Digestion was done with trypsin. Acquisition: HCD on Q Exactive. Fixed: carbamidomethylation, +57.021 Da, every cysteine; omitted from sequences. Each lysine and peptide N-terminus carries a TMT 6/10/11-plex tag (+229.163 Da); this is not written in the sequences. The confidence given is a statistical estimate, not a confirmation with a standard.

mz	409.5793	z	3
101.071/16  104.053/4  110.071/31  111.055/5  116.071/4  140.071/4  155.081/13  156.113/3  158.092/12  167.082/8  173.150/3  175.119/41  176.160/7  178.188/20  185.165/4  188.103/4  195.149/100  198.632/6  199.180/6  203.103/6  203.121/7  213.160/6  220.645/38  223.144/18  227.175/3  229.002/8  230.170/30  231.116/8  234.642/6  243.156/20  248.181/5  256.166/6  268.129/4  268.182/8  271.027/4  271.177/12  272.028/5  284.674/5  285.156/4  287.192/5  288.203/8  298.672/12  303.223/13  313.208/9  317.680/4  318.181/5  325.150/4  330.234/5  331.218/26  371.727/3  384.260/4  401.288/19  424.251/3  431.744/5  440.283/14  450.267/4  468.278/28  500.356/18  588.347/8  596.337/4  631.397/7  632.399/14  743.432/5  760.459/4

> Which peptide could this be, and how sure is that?
THQMVLLR 99%

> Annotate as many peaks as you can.
101.071 is immonium Q, 104.053 is immonium M, 110.071 is immonium H, 158.092 is y1-NH3, 175.119 is y1, 230.170 is whole tag, 234.642 is b2++, 271.177 is y2-NH3, 288.203 is y2, 298.672 is b3++, 303.223 is a1, 331.218 is b1, 384.260 is y3-NH3, 401.288 is y3, 440.283 is a2, 450.267 is b2-H2O, 468.278 is b2, 500.356 is y4, 596.337 is b3, 631.397 is y5